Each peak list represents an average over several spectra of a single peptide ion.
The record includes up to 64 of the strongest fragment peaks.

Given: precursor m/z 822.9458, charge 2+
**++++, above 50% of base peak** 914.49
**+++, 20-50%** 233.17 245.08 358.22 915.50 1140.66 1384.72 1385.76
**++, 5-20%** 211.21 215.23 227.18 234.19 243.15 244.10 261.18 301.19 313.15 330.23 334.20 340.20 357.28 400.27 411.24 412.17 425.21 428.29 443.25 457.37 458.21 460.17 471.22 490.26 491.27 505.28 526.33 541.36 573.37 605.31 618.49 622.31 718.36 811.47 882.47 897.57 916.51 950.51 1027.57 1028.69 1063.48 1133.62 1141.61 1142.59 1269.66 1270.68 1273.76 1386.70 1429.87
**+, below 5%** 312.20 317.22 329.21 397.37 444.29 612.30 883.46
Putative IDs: {"FIN(deam)ELLPVIDSLDR": 0.99}
Molecular formula: C75H121N17O24
Share of listed intensity explained: 60%
Cleavages seen: 8 of 13
Protein match: Protein GrpE (grpE, P09372)
Taxon: Escherichia coli
Order not fixed by the main ion series: F1-I2, P7-V8, S11-R14
Peak assignments: {"y4": 490.26, "y5": 605.31, "y6": 718.36, "y8": 914.49, "y9": 1027.57, "y10": 1140.66, "y11": 1269.66, "y12": 1384.72, "b2": 261.18, "b4": 505.28, "b5": 618.49, "b2-H2O": 243.15, "b2-NH3": 244.10, "b3-H2O": 358.22, "b7-NH3": 811.47, "a2": 233.17, "y4 13C": 491.27, "y8 13C": 915.50, "y9 13C": 1028.69, "y10 13C": 1141.61, "y12 13C": 1385.76}

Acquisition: The sample analysed here came from Escherichia coli. MS/MS fragmentation: HCD. Fragments were measured at unit resolution, so match them within 0.5 m/z.